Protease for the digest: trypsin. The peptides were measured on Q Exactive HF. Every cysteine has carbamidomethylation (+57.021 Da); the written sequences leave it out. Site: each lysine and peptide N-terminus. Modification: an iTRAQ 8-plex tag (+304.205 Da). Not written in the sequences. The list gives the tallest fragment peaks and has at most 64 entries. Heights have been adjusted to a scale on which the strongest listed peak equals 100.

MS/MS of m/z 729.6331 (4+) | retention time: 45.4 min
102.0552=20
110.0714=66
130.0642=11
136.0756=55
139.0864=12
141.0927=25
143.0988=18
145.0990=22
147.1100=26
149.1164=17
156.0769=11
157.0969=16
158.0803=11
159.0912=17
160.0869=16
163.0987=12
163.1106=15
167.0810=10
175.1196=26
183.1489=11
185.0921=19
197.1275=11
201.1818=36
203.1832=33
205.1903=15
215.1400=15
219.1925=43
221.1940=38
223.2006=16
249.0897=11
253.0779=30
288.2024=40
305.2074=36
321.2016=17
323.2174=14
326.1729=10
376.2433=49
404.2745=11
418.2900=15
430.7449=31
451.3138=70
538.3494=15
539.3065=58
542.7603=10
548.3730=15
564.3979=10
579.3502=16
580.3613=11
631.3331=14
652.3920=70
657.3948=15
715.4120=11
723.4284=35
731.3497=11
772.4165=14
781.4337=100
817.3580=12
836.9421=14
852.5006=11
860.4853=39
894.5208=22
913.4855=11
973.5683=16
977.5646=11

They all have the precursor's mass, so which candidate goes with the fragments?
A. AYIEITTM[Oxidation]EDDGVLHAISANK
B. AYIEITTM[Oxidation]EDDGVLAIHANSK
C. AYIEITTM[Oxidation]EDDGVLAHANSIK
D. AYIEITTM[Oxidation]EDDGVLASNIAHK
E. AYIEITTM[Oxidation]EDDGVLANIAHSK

AYIEITTM[Oxidation]EDDGVLAIHANSK (B). Compare the matched b and y ions: 11 for A, 15 for B, 12 for C, 11 for D and 12 for E.

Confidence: almost certain, 99%
Annotation: b4 781.4337, y1 451.3138, b3 652.3920, immonium H 110.0714, b2 539.3065, immonium Y 136.0756, b1 376.2433, y5 860.4853, y4 723.4284, y5 2+ 430.7449, b5 894.5208, immonium E 102.0552, y8 2+ 579.3502, y6 973.5683, int(GV) 157.0969, y2 538.3494, y10 2+ 657.3948, int(IT) 215.1400, y13 2+ 836.9421, y12 2+ 772.4165, int(IT-H2O) 197.1275, b6-H2O 977.5646, int(TM[Oxidation]) 249.0897